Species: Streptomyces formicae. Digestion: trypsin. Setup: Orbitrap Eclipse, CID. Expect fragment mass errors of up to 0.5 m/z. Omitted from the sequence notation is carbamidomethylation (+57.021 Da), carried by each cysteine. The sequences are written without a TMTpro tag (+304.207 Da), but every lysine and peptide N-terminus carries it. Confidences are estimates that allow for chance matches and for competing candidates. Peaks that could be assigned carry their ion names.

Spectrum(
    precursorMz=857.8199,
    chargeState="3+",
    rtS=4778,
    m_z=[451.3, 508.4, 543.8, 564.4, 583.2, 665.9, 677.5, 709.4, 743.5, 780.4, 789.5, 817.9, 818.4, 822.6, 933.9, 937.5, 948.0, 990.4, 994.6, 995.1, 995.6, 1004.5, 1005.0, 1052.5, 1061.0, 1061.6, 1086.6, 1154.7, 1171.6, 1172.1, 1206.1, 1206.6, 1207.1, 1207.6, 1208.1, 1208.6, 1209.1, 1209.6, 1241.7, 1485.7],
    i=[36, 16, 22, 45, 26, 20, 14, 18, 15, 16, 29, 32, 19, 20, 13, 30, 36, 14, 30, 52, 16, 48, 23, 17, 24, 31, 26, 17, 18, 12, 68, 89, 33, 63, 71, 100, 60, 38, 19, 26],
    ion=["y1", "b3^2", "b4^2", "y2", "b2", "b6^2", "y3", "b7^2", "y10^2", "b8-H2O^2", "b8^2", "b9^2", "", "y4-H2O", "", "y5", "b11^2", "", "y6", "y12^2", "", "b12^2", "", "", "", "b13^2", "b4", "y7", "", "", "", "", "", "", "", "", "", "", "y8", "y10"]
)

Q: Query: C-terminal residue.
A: Residue: lysine (K).

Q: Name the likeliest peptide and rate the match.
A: YDKAPFSCGPYILK (prob. 99%)

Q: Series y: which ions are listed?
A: y1, y2, y3, y5, y6, y7, y8, y10 and y12.

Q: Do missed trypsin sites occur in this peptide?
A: Uncut after K3; total 1.

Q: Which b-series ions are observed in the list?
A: b2, b3, b4, b6, b7, b8, b9, b11, b12 and b13.